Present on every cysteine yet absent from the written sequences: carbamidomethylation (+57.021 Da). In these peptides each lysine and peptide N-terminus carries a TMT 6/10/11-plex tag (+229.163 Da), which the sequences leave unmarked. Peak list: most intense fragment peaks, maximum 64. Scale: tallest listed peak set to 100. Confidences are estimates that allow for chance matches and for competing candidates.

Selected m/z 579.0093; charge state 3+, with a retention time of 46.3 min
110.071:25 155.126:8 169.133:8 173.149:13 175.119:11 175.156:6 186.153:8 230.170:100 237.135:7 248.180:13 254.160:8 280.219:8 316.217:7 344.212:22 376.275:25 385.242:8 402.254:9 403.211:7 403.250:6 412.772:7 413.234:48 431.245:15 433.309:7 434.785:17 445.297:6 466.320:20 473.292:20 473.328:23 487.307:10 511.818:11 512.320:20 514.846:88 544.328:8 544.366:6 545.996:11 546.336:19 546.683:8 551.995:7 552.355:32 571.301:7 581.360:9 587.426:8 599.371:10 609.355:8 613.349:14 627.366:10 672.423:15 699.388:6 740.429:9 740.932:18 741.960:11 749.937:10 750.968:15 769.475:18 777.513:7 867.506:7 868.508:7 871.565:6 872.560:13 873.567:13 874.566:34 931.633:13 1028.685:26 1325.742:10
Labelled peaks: 230.170 cleaved tag, 316.217 a(1), 344.212 b(1), 376.275 y(1), 413.234 b(2)-H3PO4, 466.320 y(4) 2+, 514.846 y(5) 2+, 609.355 b(4)-H3PO4, 931.633 y(4), 1028.685 y(5)
Top candidate: NS[Phospho]PVPPTKK [near certain, 99%]
Mods: phosphorylation on S2 | Error: +0.6 ppm | Bonds covered: 4 of 8 | Precursor neutral mass: 1734.006 Da | Order taken from the database: S2-V4, P6-K8

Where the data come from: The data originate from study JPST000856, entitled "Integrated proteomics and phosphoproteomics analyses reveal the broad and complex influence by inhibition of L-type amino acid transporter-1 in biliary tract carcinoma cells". Sample organism: Homo sapiens. Sample details: strain: HuCCT1; material: biliary tract cancer cells; extract: IMAC phosphopeptide enrichment. Cleaved with trypsin. Spectra were acquired on Q Exactive.